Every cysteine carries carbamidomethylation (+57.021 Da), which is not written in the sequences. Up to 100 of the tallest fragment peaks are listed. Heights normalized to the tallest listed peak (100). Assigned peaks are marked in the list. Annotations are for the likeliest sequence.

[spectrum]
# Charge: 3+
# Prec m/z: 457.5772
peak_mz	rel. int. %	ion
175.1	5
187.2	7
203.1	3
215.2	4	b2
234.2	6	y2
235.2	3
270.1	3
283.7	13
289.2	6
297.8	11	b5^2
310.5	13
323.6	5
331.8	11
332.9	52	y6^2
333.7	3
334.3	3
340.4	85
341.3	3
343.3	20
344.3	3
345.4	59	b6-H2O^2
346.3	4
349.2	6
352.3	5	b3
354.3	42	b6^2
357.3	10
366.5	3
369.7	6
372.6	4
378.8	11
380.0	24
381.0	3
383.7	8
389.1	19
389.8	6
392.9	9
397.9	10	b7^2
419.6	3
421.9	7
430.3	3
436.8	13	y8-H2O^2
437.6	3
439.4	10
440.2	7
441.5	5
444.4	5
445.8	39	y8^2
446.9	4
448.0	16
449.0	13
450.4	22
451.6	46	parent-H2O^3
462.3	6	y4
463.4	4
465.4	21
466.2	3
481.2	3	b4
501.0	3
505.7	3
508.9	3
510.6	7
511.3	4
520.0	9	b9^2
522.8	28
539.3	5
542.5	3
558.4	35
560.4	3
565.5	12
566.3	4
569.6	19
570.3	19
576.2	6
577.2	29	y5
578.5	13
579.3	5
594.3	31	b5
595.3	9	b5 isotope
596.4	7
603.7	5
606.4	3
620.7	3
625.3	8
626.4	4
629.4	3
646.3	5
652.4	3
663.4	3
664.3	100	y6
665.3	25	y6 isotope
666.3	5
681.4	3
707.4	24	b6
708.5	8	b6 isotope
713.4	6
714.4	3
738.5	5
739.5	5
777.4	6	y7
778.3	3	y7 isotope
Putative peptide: TLHELLSDEVSK, very high, 99%
Monoisotopic mass: 1369.7089 Da
Cleavages seen: 9 of 11
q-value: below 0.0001
From protein: ferroxidase (A0A8W8I1J6)
Protein positions: 146-157
Taxon: Magallana gigas
Residues whose order the peaks leave open: T1-L2, S11-K12

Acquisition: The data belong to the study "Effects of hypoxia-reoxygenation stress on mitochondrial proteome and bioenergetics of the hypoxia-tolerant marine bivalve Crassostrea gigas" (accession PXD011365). The biological material was derived from Magallana gigas. Conditions of this sample: material: gill mitochondria; extract: phosphoprotein-enriched mitochondrial proteins. For digestion, trypsin was used. Low-resolution MS/MS; allow 0.5 m/z on fragment masses.